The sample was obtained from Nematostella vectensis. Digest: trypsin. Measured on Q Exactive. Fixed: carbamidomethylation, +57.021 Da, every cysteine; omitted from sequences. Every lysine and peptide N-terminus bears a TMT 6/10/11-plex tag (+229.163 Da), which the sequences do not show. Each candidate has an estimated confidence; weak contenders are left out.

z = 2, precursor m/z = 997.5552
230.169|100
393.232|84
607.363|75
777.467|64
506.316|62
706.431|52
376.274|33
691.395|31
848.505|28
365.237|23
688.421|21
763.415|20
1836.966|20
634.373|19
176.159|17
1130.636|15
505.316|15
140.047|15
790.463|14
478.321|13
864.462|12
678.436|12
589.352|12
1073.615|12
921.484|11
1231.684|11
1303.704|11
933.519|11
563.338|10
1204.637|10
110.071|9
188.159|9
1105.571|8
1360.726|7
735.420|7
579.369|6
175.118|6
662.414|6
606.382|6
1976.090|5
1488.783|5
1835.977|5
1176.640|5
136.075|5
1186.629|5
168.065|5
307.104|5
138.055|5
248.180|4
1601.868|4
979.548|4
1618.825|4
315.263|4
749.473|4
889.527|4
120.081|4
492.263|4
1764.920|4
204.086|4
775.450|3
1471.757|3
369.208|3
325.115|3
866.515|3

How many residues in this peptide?
13 residues long.

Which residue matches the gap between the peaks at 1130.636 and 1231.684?
Here the gap is 101.048, a match for threonine (T) with its residue mass of 101.048.

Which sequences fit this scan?
#1 YLQETGPSVVWEK: high

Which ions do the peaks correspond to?
136.075 imm. Y
230.169 whole tag
365.237 a1
376.274 y1
393.232 b1
478.321 a2
505.316 y2
506.316 b2
606.382 a3
634.373 b3
691.395 y3
735.420 a4
763.415 b4
790.463 y4
864.462 b5
889.527 y5
921.484 b6
1073.615 y7
1105.571 b8
1130.636 y8
1176.640 a9
1186.629 b9-H2O
1204.637 b9
1231.684 y9
1303.704 b10
1360.726 y10
1488.783 y11
1601.868 y12
1618.825 b12